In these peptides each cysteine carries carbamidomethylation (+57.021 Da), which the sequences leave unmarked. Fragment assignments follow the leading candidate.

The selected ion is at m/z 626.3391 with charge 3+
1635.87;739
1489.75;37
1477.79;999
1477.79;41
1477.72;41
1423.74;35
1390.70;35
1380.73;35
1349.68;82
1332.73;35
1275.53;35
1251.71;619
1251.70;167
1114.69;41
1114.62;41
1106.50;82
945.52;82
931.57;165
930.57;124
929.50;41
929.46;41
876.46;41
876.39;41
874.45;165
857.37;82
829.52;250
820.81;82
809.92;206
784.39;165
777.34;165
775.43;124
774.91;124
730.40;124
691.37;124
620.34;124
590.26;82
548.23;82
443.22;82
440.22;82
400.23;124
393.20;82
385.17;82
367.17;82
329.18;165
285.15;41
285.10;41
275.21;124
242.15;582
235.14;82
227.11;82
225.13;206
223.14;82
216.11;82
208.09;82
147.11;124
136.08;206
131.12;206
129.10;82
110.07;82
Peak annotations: y14 (1477.79), y16 (1635.87), b2 (242.15), y8 (829.52), Imm-Y (136.08), b2-NH3 (225.13), y16-NH3(2+) (809.92), y12 (1251.70), b3 (329.18), b8 (784.39), y1 (147.11), y2 (275.21), b4 (400.23), p-H2O(3+) (620.34), y14-H2O(2+) (730.40), y15(2+) (774.91), y9 (930.57), y1-H2O (129.10), int SAPE (385.17), y13 (1380.73)
Suggested sequence: LQSAPEGTYTGALDVVKK (confidence 0.99)
PTMs: none | Elemental formula: C83H137N21O28 | Precursor mass error: +0.7 ppm | Share of listed intensity explained: 57% | Bonds covered: 10 of 17

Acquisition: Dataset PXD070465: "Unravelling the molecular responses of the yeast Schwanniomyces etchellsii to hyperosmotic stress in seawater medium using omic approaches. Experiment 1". The sample: organism: Schwanniomyces etchellsii; strain: CECT 11406; material: yeast cells. Enzyme: trypsin. Measured on TripleTOF 6600+.